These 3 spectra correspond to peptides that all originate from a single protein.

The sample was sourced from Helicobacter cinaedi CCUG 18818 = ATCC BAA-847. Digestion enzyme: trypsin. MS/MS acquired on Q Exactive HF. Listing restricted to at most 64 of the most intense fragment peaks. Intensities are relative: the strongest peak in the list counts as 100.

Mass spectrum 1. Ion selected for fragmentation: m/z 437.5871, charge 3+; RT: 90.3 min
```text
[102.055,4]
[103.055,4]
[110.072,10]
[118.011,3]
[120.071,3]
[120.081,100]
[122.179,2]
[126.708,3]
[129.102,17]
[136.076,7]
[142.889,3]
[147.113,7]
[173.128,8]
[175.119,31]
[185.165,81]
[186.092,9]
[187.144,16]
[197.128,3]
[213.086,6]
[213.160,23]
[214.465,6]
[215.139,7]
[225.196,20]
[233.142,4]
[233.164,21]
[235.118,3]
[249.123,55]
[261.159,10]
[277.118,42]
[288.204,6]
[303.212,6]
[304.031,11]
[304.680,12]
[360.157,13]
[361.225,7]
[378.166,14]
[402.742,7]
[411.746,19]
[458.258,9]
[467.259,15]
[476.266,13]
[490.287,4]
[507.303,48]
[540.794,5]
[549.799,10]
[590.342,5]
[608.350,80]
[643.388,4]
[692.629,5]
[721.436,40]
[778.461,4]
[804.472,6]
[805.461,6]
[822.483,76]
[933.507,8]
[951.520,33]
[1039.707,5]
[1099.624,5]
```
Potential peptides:
- VLFETLTGFKR	very strong
What each peak is:
175.119,y1
303.212,y2
507.303,y4
608.350,y5
304.680,y5^2
721.436,y6
361.225,y6^2
822.483,y7
411.746,y7^2
951.520,y8
476.266,y8^2
549.799,y9^2
213.160,b2
590.342,y5-18
804.472,y7-18
805.461,y7-17
402.742,y7-18^2
933.507,y8-18
467.259,y8-18^2
540.794,y9-18^2
185.165,a2
187.144,int. TL-28
197.128,int. TL-18
215.139,int. TL
233.164,int. LF-28
249.123,int. FE-28
261.159,int. LF
277.118,int. FE
360.157,int. FET-18
378.166,int. FET
102.055,Imm-E
120.081,Imm-F

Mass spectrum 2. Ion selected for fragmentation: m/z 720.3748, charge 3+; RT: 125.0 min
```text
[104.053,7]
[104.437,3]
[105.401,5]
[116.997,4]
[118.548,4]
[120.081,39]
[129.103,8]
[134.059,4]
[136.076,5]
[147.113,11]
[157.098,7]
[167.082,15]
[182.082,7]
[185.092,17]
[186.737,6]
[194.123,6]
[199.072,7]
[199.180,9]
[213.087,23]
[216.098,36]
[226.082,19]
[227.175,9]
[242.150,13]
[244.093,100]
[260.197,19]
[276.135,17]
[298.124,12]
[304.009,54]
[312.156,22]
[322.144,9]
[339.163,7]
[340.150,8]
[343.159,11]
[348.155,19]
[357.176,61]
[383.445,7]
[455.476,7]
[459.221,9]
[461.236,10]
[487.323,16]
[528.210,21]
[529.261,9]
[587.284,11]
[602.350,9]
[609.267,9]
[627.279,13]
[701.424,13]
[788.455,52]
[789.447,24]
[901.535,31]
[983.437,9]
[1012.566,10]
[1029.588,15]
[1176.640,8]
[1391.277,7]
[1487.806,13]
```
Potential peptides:
- NEIPSMPDVFQLSVDNILK	very strong
What each peak is:
147.113,y1
260.197,y2
487.323,y4
602.350,y5
701.424,y6
788.455,y7
901.535,y8
1029.588,y9
1487.806,y13
244.093,b2
357.176,b3
129.103,y1-18
1012.566,y9-17
226.082,b2-18
339.163,b3-18
340.150,b3-17
216.098,a2
157.098,int. PS-28
167.082,int. PS-18
185.092,int. PS
199.180,int. IL-28
213.087,int. PD
227.175,int. IL
242.150,int. QL
276.135,int. FQ
312.156,int. PDV
343.159,int. DNI
459.221,int. PDVF
528.210,int. PSMPD
587.284,int. PDVFQ
627.279,int. PSMPDV
104.053,Imm-M
120.081,Imm-F

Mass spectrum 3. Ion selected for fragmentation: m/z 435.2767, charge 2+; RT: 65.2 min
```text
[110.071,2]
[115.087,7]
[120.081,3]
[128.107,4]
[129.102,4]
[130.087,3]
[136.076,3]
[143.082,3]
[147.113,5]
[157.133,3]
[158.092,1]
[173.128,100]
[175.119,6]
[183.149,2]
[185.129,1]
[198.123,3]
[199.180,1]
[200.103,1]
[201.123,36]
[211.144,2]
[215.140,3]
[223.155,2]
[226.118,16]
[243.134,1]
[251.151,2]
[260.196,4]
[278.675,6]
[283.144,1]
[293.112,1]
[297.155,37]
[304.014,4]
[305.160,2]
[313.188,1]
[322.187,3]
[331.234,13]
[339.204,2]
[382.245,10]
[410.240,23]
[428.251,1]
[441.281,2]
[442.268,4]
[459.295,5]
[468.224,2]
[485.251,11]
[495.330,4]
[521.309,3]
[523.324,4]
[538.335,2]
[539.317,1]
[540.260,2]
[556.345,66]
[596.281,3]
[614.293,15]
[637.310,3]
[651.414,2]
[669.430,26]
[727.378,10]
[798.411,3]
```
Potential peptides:
- SIIPQAIK	very strong
What each peak is:
147.113,y1
260.196,y2
331.234,y3
459.295,y4
556.345,y5
278.675,y5^2
669.430,y6
201.123,b2
539.317,b5
129.102,y1-18
130.087,y1-17
441.281,y4-18
442.268,y4-17
521.309,b5-18
173.128,a2
157.133,int. AI-28
183.149,int. IP-28
185.129,int. AI
198.123,int. PQ-28
200.103,int. QA
211.144,int. IP
226.118,int. PQ
297.155,int. PQA
313.188,int. QAI
339.204,int. IPQ
410.240,int. IPQA

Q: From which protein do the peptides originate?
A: Delta-aminolevulinic acid dehydratase (hemB, A0AAI8QH67).

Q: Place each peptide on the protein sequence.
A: NEIPSMPDVFQLSVDNILK (42-60), SIIPQAIK (94-101), VLFETLTGFKR (293-303).

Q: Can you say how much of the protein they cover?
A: 12% of the protein: 38 of 321 residues.